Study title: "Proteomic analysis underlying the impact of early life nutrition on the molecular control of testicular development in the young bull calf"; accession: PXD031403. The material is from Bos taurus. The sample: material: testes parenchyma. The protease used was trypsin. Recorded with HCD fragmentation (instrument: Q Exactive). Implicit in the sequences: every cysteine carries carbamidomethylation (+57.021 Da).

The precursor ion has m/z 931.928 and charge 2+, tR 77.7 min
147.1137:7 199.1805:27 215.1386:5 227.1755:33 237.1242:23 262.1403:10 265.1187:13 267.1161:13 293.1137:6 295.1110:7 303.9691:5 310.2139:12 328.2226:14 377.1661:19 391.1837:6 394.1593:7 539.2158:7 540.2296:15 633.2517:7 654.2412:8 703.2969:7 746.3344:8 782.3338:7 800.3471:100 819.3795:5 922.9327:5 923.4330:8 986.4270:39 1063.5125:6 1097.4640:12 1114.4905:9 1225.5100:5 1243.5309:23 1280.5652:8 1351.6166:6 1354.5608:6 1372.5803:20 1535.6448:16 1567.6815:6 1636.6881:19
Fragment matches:
y1 +K 147.1137
y2 +D 262.1403
y3 +D 377.1661
y4 +Y 540.2296
y5 +Y 703.2969
y6 +P 800.3471
y7 +W 986.4270
y8 +Q 1114.4905
y9 +E 1243.5309
y10 +E 1372.5803
y11 +Y 1535.6448
y12 +T 1636.6881
b2 +LL 227.1755
b3 +T 328.2226
b8 1063.5125
y6-H2O 782.3338
y8-NH3 1097.4640
y9-H2O 1225.5100
y10-H2O 1354.5608
b3-H2O 310.2139
a2 199.1805
parent-H2O++ 922.9327
internal LT 215.1386
internal TY-CO 237.1242
internal TY 265.1187
internal YE 293.1137
internal TYE 394.1593
internal PYYD 539.2158
internal PYYDD 654.2412
parent-H2O++ M+1 923.4330
Suggested sequence: LLTYEEQWPYYDDK 0.99
Mods: none; Chemical formula: C88H119N17O28; Calculated monoisotopic mass: 1861.8410 Da; Intensity explained: 87%; Backbone bonds with an ion: 12 of 13; Species: Bos taurus; Residues whose order the peaks leave open: none